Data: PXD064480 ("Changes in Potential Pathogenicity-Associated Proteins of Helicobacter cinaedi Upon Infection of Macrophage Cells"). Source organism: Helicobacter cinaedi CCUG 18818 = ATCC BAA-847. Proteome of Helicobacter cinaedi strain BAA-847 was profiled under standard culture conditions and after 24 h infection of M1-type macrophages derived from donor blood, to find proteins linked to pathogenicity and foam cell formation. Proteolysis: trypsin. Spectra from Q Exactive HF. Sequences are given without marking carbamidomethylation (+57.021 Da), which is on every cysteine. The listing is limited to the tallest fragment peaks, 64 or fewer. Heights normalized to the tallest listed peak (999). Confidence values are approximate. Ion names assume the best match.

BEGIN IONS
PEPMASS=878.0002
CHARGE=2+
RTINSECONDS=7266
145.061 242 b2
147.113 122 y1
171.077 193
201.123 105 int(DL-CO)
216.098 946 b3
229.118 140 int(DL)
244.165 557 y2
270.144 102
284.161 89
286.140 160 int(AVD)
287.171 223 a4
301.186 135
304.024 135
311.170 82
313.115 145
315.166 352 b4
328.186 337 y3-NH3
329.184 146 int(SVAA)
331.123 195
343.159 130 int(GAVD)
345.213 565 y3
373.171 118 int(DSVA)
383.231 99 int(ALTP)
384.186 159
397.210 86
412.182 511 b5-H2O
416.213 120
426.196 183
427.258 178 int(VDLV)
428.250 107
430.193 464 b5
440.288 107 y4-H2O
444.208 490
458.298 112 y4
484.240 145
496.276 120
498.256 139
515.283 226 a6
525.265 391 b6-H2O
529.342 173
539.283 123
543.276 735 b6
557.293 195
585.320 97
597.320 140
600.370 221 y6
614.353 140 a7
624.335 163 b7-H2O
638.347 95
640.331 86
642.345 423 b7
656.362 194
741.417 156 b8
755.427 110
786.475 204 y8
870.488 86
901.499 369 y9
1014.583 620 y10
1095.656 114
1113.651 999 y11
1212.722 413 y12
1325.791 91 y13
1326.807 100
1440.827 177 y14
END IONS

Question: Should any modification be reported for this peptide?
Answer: No, none.

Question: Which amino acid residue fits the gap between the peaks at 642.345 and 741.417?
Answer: Gap of 99.072 observed, consistent with residue mass 99.068 for valine (V).

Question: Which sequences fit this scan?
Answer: SGAVDLVVIDSVAALTPK
Certainty: high
Runners-up: nothing close

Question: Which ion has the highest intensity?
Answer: That's y11 at m/z 1113.651, in other words the last 11 residues (VIDSVAALTPK), charge 1+.